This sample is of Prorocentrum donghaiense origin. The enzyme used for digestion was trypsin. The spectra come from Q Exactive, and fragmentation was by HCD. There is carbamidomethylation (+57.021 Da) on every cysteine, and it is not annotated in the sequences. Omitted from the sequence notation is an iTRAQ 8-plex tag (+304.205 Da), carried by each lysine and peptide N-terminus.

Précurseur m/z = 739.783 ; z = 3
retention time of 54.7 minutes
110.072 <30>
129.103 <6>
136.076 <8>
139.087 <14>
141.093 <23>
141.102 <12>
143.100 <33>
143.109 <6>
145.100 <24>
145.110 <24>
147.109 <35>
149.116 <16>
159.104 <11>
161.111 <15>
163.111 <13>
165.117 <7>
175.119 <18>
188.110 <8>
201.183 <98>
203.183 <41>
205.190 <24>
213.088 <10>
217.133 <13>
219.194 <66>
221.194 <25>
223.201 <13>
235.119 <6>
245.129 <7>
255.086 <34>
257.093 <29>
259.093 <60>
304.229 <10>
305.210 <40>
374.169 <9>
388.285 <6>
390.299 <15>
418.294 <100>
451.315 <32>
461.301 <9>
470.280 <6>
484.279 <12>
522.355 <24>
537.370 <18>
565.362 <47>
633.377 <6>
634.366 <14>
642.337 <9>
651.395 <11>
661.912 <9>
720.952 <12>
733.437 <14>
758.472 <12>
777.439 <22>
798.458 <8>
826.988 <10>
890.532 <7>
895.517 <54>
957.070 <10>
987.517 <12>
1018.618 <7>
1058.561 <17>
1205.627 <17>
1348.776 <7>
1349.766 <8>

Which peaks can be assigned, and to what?
305.210 [whole tag], 374.169 [int. PFE], 390.299 [a1+], 418.294 [b1+], 451.315 [y1+], 522.355 [y2+], 537.370 [a2+], 565.362 [b2+], 633.377 [y3-H2O+], 634.366 [y3-NH3+], 651.395 [y3+], 661.912 [b6++], 720.952 [y7++], 758.472 [int. PDLK], 777.439 [b4+], 798.458 [y4+], 826.988 [y9++], 890.532 [b5+], 895.517 [y5+]

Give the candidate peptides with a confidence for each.
LFPDLKPFEAK, 0.99

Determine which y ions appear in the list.
y1, y2, y3, y4, y5, y7 and y9.

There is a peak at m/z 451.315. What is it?
That's y1+ at m/z 451.315, in other words the last residue (K), charge 1+.